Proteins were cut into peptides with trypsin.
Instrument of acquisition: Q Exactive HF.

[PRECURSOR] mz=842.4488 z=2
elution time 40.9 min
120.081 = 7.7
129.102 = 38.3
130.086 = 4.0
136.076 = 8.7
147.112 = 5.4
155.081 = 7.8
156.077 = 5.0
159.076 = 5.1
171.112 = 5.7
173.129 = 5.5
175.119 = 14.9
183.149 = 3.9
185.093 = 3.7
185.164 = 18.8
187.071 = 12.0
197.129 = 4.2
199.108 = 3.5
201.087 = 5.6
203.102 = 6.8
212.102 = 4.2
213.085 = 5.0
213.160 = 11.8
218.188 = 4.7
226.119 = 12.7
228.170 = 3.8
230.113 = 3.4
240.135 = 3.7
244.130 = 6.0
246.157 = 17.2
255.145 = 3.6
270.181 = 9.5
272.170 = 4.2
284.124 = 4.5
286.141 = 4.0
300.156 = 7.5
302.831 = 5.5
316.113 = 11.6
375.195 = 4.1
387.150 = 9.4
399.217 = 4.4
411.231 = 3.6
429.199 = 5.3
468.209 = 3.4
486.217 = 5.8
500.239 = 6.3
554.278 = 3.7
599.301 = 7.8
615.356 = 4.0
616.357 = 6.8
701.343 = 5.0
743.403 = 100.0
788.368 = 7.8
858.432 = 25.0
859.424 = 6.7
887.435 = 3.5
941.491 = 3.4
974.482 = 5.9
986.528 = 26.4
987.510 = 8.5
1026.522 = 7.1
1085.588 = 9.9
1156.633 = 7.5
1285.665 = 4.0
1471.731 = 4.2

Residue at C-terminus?
It is arginine (R).

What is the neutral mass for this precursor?
The calculation (m/z − 1.00728) × 2 returns 1682.883 Da.

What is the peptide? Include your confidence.
* VLGEEAVKDPTAVEAR [confident]

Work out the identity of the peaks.
int(GE-28) 159.076, int(LG) 171.112, y1 175.119, int(DP-28) 185.093, a2 185.164, int(GE) 187.071, int(PT) 199.108, int(EA) 201.087, int(DP) 213.085, b2 213.160, int(VK) 228.170, int(KD) 244.130, y2 246.157, b3 270.181, int(LGE) 300.156, int(GEE) 316.113, y3 375.195, int(GEEA) 387.150, b4 399.217, int(LGEE) 429.199, b6 599.301, y7 743.403, y8 858.432, b9 941.491, y9 986.528, y10 1085.588, y11 1156.633, y12 1285.665, y14 1471.731

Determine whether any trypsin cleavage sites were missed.
Cleavage was missed after K8, for a total of 1.

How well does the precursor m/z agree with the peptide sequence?
Theoretical m/z 842.4492; mass error -0.5 ppm.

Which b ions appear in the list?
b2, b3, b4, b6 and b9.